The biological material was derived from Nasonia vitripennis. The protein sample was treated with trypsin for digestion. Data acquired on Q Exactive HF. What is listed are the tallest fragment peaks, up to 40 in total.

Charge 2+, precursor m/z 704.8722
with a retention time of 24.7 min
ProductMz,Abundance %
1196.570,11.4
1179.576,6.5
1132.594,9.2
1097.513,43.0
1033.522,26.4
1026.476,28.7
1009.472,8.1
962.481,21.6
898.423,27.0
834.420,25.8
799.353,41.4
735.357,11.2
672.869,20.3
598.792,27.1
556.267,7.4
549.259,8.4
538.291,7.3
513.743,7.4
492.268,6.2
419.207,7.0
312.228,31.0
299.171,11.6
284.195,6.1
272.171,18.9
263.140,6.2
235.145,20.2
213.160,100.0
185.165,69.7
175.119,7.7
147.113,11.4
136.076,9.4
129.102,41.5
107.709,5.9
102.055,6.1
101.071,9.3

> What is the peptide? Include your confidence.
VIVAQVNEHM[Oxidation]PR [secure, 99%]

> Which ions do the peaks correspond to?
{"y1": 175.119, "y2": 272.171, "y3": 419.207, "y4": 556.267, "y6": 799.353, "y7": 898.423, "y8": 1026.476, "y8++": 513.743, "y9": 1097.513, "y9++": 549.259, "y10++": 598.792, "b2": 213.160, "b3": 312.228, "y4-CH4SO": 492.268, "y6-CH4SO": 735.357, "y7-CH4SO": 834.420, "y8-CH4SO": 962.481, "y9-CH4SO": 1033.522, "a2": 185.165, "precursor-CH4SO++": 672.869, "internal-IVA": 284.195, "internal-VAQ": 299.171, "imm. Q": 101.071, "imm. E": 102.055}

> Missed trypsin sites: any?
None present.